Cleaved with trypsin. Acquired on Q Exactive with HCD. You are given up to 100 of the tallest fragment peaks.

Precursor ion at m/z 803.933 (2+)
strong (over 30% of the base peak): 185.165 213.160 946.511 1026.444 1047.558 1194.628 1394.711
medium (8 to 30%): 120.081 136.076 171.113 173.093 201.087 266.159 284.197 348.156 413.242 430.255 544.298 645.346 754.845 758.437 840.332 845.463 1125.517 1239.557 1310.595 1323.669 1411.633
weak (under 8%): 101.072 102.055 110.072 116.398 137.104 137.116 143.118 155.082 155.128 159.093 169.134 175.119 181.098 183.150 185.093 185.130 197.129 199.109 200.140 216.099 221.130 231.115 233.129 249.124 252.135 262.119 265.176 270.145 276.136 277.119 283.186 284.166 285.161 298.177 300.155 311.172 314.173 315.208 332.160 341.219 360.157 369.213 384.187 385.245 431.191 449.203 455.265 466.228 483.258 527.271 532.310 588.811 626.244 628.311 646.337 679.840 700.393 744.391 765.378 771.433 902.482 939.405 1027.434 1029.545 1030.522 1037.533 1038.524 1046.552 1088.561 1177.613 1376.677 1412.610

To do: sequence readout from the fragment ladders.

With m/z 803.933 and charge 2+, the precursor has a neutral mass of 1605.851 Da.

The y ladder begins at 19.018 (water plus a proton) and is read from the C-terminus:
y1 155.128: +136.110 = K(+8.01)
y2 283.186: +128.058 = Q
y3 430.255: +147.069 = F
y4 544.298: +114.043 = N
y5 645.346: +101.048 = T
y6 758.437: +113.091 = L/I
y7 845.463: +87.026 = S
y8 946.511: +101.048 = T
y9 1047.558: +101.047 = T
y10 1194.628: +147.070 = F
y11 1323.669: +129.041 = E
y12 1394.711: +71.042 = A
What remains between the final y ion and the whole peptide (MH+)? 212.15 = a mass that would fit L/I + V

The b ions, taken from the N-terminus, build up from a proton (1.007):
b2 213.160: +212.153 = a mass that would fit L/I + V
b3 284.197: +71.037 = A
b4 413.242: +129.045 = E
b ion 1177.613: +764.371 = a gap of unknown composition
Spacing between the final b ion and MH+ minus water: 411.24 = a gap of unknown composition

Partial sequence: [gap 212.153]AEFTTSLTNFQK[Label:13C(6)15N(2)]. I and L are not distinguished.

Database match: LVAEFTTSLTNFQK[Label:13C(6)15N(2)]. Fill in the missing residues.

- LV: calculated 212.152, observed 212.153
Its calculated mass is 1605.849 Da, and the precursor gives 1605.851.

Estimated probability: 0.99
Identified fragments: 101.072 (Q immonium) | 102.055 (E immonium) | 120.081 (F immonium) | 137.116 (y1-H2O) | 143.118 (internal-VA-CO) | 155.128 (y1) | 171.113 (internal-VA) | 173.093 (internal-AE-CO) | 185.165 (a2) | 201.087 (internal-AE) | 213.160 (b2) | 216.099 (internal-TN) | 221.130 (internal-FT-CO) | 231.115 (internal-FT-H2O) | 249.124 (internal-FT) | 262.119 (internal-NF) | 265.176 (y2-H2O) | 266.159 (y2-NH3) | 276.136 (internal-FQ) | 277.119 (internal-EF) | 283.186 (y2) | 284.197 (b3) | 300.155 (internal-VAE) | 348.156 (internal-AEF) | 385.245 (a4) | 413.242 (b4) | 430.255 (y3) | 449.203 (internal-AEFT) | 527.271 (y4-NH3) | 544.298 (y4) | 588.811 (y10-H2O++) | 645.346 (y5) | 744.391 (b7-H2O) | 758.437 (y6) | 845.463 (y7) | 946.511 (y8) | 1029.545 (y9-H2O) | 1030.522 (y9-NH3) | 1047.558 (y9) | 1177.613 (b11) | 1194.628 (y10) | 1323.669 (y11) | 1394.711 (y12)